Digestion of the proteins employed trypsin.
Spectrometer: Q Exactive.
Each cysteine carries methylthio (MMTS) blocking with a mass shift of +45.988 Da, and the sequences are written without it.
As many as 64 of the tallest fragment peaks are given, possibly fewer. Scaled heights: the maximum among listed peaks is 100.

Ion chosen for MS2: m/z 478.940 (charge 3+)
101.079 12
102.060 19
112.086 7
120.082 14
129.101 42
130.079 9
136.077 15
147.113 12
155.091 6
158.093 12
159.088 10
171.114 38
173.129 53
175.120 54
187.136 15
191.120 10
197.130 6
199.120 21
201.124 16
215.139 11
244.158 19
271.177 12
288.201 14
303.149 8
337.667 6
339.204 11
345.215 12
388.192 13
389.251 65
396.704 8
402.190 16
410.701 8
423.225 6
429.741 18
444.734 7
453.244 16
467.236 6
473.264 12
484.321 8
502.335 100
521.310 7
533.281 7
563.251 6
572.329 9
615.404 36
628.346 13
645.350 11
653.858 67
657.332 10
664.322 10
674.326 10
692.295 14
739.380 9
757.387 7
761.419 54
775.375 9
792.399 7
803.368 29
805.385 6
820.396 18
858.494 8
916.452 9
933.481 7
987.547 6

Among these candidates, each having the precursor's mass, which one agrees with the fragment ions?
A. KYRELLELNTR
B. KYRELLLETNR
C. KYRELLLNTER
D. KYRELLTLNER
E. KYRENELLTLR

KYRENELLTLR, labeled E. Ion types: b and y; matched: 5 for A, 5 for B, 5 for C, 5 for D and 10 for E.

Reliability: firm
Fragment matches: immonium R-NH3 = 112.086 | immonium Y = 136.077 | y1-NH3 = 158.093 | y1 = 175.120 | internal-LT-H2O = 197.130 | internal-LT = 215.139 | y2-NH3 = 271.177 | y2 = 288.201 | b5-NH3(2+) = 337.667 | y3 = 389.251 | b6-NH3(2+) = 402.190 | b6(2+) = 410.701 | p-NH3(3+) = 473.264 | y4-H2O = 484.321 | y4 = 502.335 | y9(2+) = 572.329 | y10-NH3(2+) = 645.350 | y10(2+) = 653.858 | b5-NH3 = 674.326 | a6 = 792.399 | b6-NH3 = 803.368 | b6 = 820.396 | b7-NH3 = 916.452 | b7 = 933.481 | y8 = 987.547